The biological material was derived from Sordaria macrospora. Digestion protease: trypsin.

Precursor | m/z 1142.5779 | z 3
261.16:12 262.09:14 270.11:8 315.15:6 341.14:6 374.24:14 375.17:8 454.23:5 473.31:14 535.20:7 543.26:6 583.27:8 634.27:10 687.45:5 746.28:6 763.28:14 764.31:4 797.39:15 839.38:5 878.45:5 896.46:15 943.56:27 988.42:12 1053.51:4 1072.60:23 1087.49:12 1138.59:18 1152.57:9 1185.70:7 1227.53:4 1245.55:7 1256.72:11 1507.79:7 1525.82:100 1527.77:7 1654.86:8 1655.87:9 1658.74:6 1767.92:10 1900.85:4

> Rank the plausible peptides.
NM[Oxidation]LC[Carbamidomethyl]VEPGAVGTWQVLEPGDALEGAQTIVLGGK [very high]

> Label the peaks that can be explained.
y3 at 261.16; y4 at 374.24; y5 at 473.31; y7 at 687.45; y10 at 943.56; y11 at 1072.60; y13 at 1256.72; y16 at 1525.82; y17 at 1654.86; b2 at 262.09; b3 at 375.17; b4 at 535.20; b5 at 634.27; b9 at 988.42; b10 at 1087.49; b12 at 1245.55; b6-NH3 at 746.28; internal PGD at 270.11; internal WQ at 315.15; internal PGDA at 341.14; internal PGDAL at 454.23; internal PGDALE at 583.27; y17 M+1 at 1655.87

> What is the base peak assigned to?
m/z 1525.82 corresponds to y16, i.e. the last 16 residues (PGDALEGAQTIVLGGK), charge 1+.

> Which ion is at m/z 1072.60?
Ion: y11. m/z: 1072.60. Corresponds to the last 11 residues (EGAQTIVLGGK), charge 1+.

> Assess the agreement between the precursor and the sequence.
The m/z calculates to 1142.5742, so the error is +3.3 ppm.

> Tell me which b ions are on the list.
b2, b3, b4, b5, b9, b10 and b12.